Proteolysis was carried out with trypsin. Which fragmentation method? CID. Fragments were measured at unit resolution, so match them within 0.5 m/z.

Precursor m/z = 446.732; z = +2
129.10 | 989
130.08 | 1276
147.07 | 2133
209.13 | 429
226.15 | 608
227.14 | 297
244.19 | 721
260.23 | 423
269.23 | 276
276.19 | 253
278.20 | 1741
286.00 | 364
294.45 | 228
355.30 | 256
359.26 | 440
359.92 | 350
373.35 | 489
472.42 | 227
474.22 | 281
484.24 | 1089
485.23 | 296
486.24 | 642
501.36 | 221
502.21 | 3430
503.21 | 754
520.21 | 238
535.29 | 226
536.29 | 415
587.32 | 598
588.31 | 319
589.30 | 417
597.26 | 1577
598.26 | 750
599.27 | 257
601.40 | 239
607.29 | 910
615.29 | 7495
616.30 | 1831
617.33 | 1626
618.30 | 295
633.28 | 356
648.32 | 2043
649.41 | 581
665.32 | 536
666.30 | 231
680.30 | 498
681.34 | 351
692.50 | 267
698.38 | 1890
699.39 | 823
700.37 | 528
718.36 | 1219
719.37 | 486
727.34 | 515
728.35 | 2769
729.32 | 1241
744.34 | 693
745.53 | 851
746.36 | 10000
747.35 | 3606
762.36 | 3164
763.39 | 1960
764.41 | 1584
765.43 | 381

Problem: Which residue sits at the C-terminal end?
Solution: Lysine (K).

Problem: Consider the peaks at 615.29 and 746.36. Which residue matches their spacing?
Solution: Subtraction gives 131.07, which matches the residue mass of methionine (M) (131.04).

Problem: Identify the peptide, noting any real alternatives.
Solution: ERSELMK (secure, 99%)

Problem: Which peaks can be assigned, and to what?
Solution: 129.10 (y1-18); 130.08 (y1-17); 147.07 (y1); 278.20 (y2); 474.22 (a4); 484.24 (b4-18); 502.21 (b4); 520.21 (y4); 587.32 (a5); 589.30 (y5-18); 597.26 (b5-18); 607.29 (y5); 615.29 (b5); 616.30 (b5 13C); 718.36 (a6); 728.35 (b6-18); 746.36 (b6); 747.35 (b6 13C); 763.39 (y6)

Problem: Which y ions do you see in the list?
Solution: y1, y2, y4, y5 and y6.

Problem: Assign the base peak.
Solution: The peak at m/z 746.36 comes from b6, that is, the first 6 residues (ERSELM), charge 1+.